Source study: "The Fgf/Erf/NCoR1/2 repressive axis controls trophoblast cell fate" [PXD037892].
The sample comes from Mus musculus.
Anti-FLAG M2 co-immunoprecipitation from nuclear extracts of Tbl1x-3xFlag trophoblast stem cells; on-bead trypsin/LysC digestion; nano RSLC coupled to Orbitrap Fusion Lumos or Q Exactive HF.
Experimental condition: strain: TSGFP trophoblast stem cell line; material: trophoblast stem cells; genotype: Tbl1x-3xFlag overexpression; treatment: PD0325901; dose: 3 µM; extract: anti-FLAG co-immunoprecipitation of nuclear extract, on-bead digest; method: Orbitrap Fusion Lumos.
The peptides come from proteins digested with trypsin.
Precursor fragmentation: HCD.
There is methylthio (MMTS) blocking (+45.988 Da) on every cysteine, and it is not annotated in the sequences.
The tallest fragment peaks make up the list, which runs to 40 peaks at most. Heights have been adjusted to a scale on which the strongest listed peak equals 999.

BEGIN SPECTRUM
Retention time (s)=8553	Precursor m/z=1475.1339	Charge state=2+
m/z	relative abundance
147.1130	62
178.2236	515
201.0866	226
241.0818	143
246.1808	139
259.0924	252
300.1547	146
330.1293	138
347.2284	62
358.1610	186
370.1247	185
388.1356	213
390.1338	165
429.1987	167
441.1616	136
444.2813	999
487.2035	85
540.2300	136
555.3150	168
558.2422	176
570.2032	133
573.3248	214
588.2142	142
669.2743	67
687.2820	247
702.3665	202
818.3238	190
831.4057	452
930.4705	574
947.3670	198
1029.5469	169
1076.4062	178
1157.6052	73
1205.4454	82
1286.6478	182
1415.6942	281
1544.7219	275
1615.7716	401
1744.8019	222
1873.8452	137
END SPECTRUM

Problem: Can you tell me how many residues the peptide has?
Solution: A total of 25 residues.

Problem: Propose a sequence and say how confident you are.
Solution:
1. AEVEEEMEEEEAEEEQVVEEEPTVK, probability 99%

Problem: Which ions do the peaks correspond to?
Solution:
| m/z | ion |
|---|---|
| 147.1130 | y_1 |
| 246.1808 | y_2 |
| 347.2284 | y_3 |
| 444.2813 | y_4 |
| 573.3248 | y_5 |
| 702.3665 | y_6 |
| 831.4057 | y_7 |
| 930.4705 | y_8 |
| 1029.5469 | y_9 |
| 1157.6052 | y_10 |
| 1286.6478 | y_11 |
| 1415.6942 | y_12 |
| 1544.7219 | y_13 |
| 1615.7716 | y_14 |
| 1744.8019 | y_15 |
| 1873.8452 | y_16 |
| 201.0866 | b_2 |
| 300.1547 | b_3 |
| 429.1987 | b_4 |
| 558.2422 | b_5 |
| 687.2820 | b_6 |
| 818.3238 | b_7 |
| 947.3670 | b_8 |
| 1076.4062 | b_9 |
| 1205.4454 | b_10 |
| 555.3150 | y_5-H2O |
| 540.2300 | b_5-H2O |
| 669.2743 | b_6-H2O |
| 241.0818 | int. EE-H2O |
| 259.0924 | int. EE |
| 330.1293 | int. EEA |
| 358.1610 | int. EVE |
| 370.1247 | int. EEE-H2O |
| 388.1356 | int. EEE |
| 390.1338 | int. EEM |
| 487.2035 | int. EVEE |

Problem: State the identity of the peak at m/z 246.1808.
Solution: m/z 246.1808 is y_2: the last 2 residues (VK), charge 1+.

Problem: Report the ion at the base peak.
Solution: The m/z 444.2813 peak is y_4, meaning the last 4 residues (PTVK), charge 1+.

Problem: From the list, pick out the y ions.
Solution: y1, y2, y3, y4, y5, y6, y7, y8, y9, y10, y11, y12, y13, y14, y15 and y16.